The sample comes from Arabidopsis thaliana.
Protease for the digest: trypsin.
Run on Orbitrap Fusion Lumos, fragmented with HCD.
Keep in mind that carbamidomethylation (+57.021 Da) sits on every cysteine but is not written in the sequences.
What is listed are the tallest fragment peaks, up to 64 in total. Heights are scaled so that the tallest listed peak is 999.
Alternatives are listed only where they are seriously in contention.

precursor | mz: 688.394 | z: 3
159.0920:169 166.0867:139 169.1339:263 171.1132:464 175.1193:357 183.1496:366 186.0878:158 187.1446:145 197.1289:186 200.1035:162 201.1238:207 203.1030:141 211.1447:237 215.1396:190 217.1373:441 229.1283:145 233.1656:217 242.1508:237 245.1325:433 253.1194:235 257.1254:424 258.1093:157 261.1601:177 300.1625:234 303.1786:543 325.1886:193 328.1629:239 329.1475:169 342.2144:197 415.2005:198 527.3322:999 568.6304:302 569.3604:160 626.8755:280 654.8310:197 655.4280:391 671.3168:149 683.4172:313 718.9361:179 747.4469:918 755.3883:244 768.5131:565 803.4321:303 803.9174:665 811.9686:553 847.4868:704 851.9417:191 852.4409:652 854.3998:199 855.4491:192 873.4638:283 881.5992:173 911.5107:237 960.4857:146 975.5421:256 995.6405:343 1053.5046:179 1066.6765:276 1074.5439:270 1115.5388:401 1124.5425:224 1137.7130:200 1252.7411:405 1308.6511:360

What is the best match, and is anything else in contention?
IGAGAAEGAIDAANILKPALAR (prob. 99%)

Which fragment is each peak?
171.1132  b(2)
175.1193  y(1)
186.0878  internal AN
200.1035  internal AGA
229.1283  y(2)-NH3
242.1508  b(3)
257.1254  internal AAN
258.1093  internal AEG
329.1475  internal GAAE
342.2144  y(3)-NH3
527.3322  y(5)
569.3604  y(11)^2+
626.8755  y(12)^2+
655.4280  y(6)
683.4172  y(13)^2+
718.9361  y(14)^2+
747.4469  y(15)^2+
768.5131  y(7)
811.9686  y(16)^2+
847.4868  y(17)^2+
881.5992  y(8)
911.5107  y(19)^2+
975.5421  y(21)^2+
995.6405  y(9)
1066.6765  y(10)
1137.7130  y(11)
1252.7411  y(12)